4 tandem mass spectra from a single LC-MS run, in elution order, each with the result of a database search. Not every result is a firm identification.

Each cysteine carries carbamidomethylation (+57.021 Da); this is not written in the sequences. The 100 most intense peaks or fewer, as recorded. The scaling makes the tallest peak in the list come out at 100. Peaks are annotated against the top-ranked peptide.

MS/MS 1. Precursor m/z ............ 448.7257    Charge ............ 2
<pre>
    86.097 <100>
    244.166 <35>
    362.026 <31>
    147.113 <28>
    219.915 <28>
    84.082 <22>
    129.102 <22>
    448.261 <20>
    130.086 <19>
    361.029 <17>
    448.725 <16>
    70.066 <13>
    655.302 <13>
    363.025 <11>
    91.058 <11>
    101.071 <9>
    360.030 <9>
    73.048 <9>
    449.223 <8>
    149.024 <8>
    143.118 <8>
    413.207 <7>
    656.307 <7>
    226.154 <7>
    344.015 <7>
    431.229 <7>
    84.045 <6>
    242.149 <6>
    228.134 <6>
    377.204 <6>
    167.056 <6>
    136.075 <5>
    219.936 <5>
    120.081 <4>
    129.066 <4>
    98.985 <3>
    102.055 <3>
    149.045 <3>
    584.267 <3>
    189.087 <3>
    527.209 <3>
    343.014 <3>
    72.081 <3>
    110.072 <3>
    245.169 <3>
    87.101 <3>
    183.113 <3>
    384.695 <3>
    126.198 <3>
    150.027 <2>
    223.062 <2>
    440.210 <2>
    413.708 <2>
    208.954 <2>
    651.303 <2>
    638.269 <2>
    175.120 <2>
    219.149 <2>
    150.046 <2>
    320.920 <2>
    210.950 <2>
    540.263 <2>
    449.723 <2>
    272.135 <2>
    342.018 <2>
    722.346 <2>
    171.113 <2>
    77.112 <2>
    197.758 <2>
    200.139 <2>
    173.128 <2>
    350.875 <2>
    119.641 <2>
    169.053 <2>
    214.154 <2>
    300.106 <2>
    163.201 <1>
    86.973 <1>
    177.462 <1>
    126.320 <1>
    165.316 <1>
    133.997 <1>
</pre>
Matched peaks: none made
ID: unknown

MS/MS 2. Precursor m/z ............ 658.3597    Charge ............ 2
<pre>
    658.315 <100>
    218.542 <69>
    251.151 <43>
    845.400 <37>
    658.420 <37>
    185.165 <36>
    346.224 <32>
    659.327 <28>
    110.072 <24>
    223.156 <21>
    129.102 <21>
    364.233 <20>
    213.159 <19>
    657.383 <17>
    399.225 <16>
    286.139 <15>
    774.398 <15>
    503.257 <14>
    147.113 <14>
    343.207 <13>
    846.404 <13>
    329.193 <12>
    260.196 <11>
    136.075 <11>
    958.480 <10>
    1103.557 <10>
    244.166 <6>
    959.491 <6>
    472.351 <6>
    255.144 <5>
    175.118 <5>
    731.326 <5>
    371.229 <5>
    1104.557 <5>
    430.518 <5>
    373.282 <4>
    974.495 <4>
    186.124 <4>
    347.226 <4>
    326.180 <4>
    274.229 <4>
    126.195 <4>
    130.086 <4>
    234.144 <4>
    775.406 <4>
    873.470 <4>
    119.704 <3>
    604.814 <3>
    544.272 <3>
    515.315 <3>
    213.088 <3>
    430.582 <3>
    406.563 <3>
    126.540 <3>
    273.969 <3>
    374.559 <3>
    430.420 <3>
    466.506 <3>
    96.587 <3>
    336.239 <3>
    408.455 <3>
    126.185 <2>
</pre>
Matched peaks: none made
ID: unidentified

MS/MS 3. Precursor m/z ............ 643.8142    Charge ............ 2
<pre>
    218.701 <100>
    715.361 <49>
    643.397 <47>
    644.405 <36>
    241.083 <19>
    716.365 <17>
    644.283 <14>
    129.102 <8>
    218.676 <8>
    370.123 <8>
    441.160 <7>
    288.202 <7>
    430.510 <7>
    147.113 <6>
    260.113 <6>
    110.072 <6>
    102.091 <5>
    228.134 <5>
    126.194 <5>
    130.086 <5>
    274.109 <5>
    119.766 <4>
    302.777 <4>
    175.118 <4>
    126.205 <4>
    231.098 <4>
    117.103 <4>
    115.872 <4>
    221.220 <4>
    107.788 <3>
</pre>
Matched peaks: none made
ID: unassigned

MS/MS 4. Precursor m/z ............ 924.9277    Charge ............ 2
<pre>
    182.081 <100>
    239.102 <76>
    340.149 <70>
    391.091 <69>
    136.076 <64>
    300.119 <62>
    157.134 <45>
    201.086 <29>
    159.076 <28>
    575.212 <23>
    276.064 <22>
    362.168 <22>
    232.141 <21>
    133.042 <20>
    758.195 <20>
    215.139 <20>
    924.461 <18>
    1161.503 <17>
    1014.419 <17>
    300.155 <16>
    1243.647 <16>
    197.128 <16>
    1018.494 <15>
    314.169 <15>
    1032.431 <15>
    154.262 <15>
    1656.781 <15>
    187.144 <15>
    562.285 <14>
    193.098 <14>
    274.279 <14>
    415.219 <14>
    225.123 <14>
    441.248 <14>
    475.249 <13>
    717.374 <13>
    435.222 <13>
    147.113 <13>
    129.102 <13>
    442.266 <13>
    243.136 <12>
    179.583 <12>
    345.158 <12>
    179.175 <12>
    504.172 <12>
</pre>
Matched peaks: none made
ID: no reliable match

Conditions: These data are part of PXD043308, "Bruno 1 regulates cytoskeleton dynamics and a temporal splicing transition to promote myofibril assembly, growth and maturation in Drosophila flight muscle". This sample is of Drosophila melanogaster origin. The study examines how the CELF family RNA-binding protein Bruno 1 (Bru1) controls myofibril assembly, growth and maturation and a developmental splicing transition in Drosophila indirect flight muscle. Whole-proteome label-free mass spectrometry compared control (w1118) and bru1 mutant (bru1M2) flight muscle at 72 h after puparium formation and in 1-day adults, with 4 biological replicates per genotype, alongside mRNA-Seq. Experimental condition: material: flight muscle. Protein digestion was performed with trypsin. The instrument in this experiment was Q Exactive HF; ions were fragmented by HCD.